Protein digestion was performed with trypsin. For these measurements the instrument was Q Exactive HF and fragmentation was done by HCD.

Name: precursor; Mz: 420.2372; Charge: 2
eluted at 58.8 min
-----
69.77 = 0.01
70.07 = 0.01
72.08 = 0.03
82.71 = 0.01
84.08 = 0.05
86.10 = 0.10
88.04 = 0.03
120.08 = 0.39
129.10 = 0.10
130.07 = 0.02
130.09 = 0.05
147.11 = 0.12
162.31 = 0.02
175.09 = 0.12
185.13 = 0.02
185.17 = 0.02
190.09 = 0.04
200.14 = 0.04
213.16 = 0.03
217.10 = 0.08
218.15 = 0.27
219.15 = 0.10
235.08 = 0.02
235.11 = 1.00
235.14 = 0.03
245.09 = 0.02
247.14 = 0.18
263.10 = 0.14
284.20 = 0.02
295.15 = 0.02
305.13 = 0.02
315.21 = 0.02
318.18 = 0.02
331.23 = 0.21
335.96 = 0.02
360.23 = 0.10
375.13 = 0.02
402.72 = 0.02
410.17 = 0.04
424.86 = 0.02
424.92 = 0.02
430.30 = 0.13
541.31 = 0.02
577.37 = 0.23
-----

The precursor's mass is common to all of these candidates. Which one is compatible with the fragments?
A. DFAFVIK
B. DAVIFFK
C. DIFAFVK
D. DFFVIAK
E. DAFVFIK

Chosen: D (DFFVIAK). Matched b and y ions per candidate: 3 for A, 1 for B, 1 for C, 7 for D and 1 for E.

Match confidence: 0.99
Peak identities: 235.11 is a2, 120.08 is imm F, 218.15 is y2, 577.37 is y5, 331.23 is y3, 247.14 is int(FV), 263.10 is b2, 430.30 is y4, 147.11 is y1, 129.10 is y1-H2O, 219.15 is int(FV-CO), 360.23 is int(FVI), 86.10 is imm L/I, 84.08 is imm K-NH3, 130.09 is y1-NH3, 200.14 is y2-H2O, 410.17 is b3, 72.08 is imm V, 88.04 is a1, 213.16 is int(VI), 245.09 is b2-H2O, 185.13 is int(IA), 284.20 is int(VIA), 185.17 is int(VI-CO)